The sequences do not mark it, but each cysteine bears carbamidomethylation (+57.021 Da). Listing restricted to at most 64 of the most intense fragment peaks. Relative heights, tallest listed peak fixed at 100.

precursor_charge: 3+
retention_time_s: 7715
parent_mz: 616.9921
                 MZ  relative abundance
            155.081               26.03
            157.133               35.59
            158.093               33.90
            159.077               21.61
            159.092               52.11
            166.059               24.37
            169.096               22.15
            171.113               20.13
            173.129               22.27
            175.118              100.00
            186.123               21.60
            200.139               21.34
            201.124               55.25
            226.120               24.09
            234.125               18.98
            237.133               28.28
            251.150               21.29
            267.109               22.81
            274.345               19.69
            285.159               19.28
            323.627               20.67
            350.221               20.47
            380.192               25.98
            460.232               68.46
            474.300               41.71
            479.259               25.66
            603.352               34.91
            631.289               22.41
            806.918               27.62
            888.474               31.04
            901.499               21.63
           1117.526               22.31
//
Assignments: 175.12 y1, 159.09 imm(W), 474.30 y4, 603.35 y5, 158.09 y1-NH3, 237.13 b2, 806.92 y14^2+, 380.19 internal HIE, 479.26 b4, 901.50 y8, 350.22 b3
Best hit: VHIEPGWENALESVLR (confidence 90%)
Elemental formula: C83H129N23O25
Calculated monoisotopic mass: 1847.9530 Da
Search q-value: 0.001
Protein match: Chromosome partition protein Smc (smc, Q1LNG7)
Measured neutral mass: 1847.954 Da
Residues whose order the peaks leave open: V1-H2, P5-E8, N9-L11, S13-L15

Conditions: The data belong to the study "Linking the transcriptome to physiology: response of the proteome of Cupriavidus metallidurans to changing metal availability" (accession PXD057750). Biological source: Cupriavidus metallidurans CH34. The sample: medium: Tris-buffered mineral salt medium with sodium gluconate. Proteolysis: trypsin. Tandem mass spectra were obtained on Orbitrap Exploris 480 by means of HCD fragmentation.